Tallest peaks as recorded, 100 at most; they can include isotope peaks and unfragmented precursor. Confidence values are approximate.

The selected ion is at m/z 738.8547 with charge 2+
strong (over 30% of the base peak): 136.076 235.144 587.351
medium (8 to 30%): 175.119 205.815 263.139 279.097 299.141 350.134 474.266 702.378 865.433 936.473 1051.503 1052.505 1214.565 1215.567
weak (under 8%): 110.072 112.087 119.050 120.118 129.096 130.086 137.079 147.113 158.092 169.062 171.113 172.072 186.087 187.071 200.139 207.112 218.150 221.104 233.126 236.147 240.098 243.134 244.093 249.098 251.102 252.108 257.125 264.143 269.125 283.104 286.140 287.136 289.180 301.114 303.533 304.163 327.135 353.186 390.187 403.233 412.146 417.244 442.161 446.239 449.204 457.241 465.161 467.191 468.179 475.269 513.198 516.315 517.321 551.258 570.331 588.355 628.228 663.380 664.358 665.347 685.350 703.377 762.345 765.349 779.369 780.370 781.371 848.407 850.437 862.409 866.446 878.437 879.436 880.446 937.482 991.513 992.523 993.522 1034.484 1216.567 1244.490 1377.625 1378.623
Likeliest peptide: VYYDAYDLGLER
Match confidence: confident
Alternative assignments: -
Cleavages seen: 11 of 11
Protein's organism: Pyrococcus furiosus
Neutral mass: 1475.695 Da
Residues whose order the peaks leave open: none
Labelled peaks: 112.087 immonium R-NH3, 136.076 immonium Y, 137.079 immonium Y 13C, 158.092 y1-NH3, 171.113 internal LG, 175.119 y1, 187.071 internal DA, 235.144 a2, 236.147 a2 13C, 243.134 internal LE, 251.102 internal YD-CO, 252.108 internal YD-CO 13C, 263.139 b2, 264.143 b2 13C, 279.097 internal YD, 286.140 internal DLG, 287.136 y2-NH3, 299.141 internal YY-CO, 304.163 y2, 327.135 internal YY, 350.134 internal YDA, 417.244 y3, 442.161 internal YYD, 449.204 internal YDLG, 457.241 y4-NH3, 465.161 internal DAYD, 474.266 y4, 475.269 y4 13C, 513.198 internal YYDA, 570.331 y5-NH3, 587.351 y5, 588.355 y5 13C, 685.350 y6-NH3, 702.378 y6, 703.377 y6 13C, 848.407 y7-NH3, 865.433 y7, 936.473 y8, 937.482 y8 13C, 1034.484 y9-NH3, 1051.503 y9, 1052.505 y9 13C, 1214.565 y10, 1215.567 y10 13C, 1216.567 y10 13C2, 1377.625 y11, 1378.623 y11 13C

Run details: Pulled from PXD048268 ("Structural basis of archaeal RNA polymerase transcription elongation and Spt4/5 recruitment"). Sample organism: Pyrococcus furiosus. His-tag pulldown on MagneHis beads from lysed cells, acetone precipitation, SDS-PAGE with 23 gel slices, in-gel trypsin digestion, C18 nanoLC, Q Exactive HF DDA Top30; Mascot-merged results per lane. Protein cleavage by trypsin. The instrument used was Q Exactive HF.